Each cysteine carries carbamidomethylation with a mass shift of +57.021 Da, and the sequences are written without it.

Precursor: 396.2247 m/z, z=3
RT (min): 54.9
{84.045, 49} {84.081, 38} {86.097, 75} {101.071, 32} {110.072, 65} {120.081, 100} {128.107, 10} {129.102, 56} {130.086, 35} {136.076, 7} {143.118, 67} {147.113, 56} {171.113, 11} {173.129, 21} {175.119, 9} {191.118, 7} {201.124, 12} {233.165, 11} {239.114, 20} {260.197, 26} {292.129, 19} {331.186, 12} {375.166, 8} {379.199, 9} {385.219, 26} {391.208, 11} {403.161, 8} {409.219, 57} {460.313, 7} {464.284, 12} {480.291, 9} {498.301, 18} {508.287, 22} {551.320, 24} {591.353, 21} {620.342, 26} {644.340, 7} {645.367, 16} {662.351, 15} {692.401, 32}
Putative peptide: HTLGVQSGFIK (99%)
Formula: C54H87N15O15; Theoretical neutral mass: 1185.6506 Da; Precursor error: +1.4 ppm; Precursor neutral mass: 1185.652 Da; Residues whose order the peaks leave open: H1-T2, L3-G4, G8-F9
Identified fragments: {"147.113": "y1", "260.197": "y2", "464.284": "y4", "551.320": "y5", "239.114": "b2", "409.219": "b4", "508.287": "b5", "129.102": "y1-H2O", "130.086": "y1-NH3", "662.351": "y6-NH3", "331.186": "y6-H2O 2+", "391.208": "b4-H2O", "480.291": "a5", "143.118": "LG-CO internal", "171.113": "LG internal", "292.129": "SGF internal", "84.045": "imm(Q-NH3)", "84.081": "imm(K-NH3)", "86.097": "imm(L/I)", "101.071": "imm(Q)", "110.072": "imm(H)", "120.081": "imm(F)"}
Probably mixed in: VTMTVLK, 2+, precursor 396.24. Ions: b2 201.124, y4 460.313, y5 591.353, b6 645.367, y6 692.401

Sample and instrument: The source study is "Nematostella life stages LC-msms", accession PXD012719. Sample organism: Nematostella vectensis. Protease for the digest: trypsin. The mass spectrometer used was Q Exactive, with HCD as the fragmentation method.